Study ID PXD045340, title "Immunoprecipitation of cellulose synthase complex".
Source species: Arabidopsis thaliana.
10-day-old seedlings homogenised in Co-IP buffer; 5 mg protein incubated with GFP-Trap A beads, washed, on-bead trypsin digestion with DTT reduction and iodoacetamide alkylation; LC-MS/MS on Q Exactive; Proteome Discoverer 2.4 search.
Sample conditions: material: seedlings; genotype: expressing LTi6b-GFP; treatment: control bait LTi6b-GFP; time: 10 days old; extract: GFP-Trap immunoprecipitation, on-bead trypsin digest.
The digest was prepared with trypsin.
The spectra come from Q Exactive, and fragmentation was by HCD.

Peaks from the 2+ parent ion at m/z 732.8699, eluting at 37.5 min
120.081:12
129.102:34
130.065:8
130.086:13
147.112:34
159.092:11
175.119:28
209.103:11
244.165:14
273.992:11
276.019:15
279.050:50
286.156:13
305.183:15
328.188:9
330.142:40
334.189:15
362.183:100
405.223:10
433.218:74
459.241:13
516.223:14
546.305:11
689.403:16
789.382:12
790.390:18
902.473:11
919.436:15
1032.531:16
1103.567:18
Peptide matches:
1) [-17.0265]-QIHALENIEEGTK, probability 99%
Mods: cyclisation to pyroglutamate on the N-terminus
Calculated monoisotopic mass: 1463.7256 Da
Precursor mass error: -0.3 ppm
Share of listed intensity explained: 61%
Backbone bonds with an ion: 8 of 12
Order taken from the database: Q1-H3, G11-T12
Matched peaks:
147.112	y1 +K
305.183	y3 +GT
790.390	y7
919.436	y8 +E
1032.531	y9 +L
1103.567	y10 +A
362.183	b3 +[-17.0265]-QIH
433.218	b4 +A
546.305	b5 +L
789.382	b7 +EN
902.473	b8 +I
129.102	y1-H2O
130.086	y1-NH3
334.189	a3
405.223	a4
209.103	int HA